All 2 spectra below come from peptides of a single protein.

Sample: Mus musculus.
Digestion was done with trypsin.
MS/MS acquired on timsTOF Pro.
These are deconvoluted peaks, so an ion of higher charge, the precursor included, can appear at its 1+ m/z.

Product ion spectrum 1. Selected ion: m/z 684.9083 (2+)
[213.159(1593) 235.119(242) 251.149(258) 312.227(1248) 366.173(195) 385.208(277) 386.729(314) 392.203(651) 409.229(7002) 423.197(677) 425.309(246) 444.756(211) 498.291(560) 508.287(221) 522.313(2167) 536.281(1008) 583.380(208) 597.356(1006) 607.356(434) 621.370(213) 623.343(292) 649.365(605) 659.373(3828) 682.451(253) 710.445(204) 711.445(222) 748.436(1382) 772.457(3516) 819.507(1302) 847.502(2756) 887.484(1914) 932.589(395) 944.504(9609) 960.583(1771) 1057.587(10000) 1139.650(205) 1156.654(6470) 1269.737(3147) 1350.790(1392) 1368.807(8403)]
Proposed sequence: VLVLGDLHIPHR
Confidence: very strong
Interpreted peaks:
ion	m/z
y3	409.229
y4	522.313
y5	659.373
y6	772.457
y6²⁺	386.729
y7	887.484
y8	944.504
y9	1057.587
y10	1156.654
y11	1269.737
b2	213.159
b3	312.227
b4	425.309
b6	597.356
b7	710.445
b8	847.502
b9	960.583
y3-NH3	392.203
a7	682.451
a8	819.507
a9	932.589
prec	1368.807
int. PH	235.119
int. LH	251.149
int. DLH	366.173
int. VLGD	385.208
int. GDLH	423.197

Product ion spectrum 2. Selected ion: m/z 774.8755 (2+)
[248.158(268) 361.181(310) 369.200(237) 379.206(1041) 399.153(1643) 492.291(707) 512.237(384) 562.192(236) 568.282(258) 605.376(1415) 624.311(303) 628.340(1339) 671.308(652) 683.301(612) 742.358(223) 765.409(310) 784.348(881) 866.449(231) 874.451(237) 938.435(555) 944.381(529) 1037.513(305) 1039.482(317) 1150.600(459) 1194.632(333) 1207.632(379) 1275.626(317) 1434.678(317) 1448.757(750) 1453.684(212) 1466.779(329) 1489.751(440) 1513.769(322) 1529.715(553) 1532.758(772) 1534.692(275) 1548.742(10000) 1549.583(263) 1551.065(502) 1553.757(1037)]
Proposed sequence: IQHILC[Carbamidomethyl]TGNLC[Trioxidation]TK
Confidence: strong
Interpreted peaks:
ion	m/z
y2	248.158
y3	399.153
y4	512.237
y6	683.301
y7	784.348
y8	944.381
b3	379.206
b4	492.291
b5	605.376
b6	765.409
b7	866.449
b9	1037.513
b10	1150.600
prec	1548.742

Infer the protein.
Vacuolar protein sorting-associated protein 29 (Vps29, Q9QZ88).

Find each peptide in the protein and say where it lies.
VLVLGDLHIPHR (3-14), IQHILCTGNLCTK (31-43).

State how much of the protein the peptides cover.
14% of the protein: 25 of 182 residues.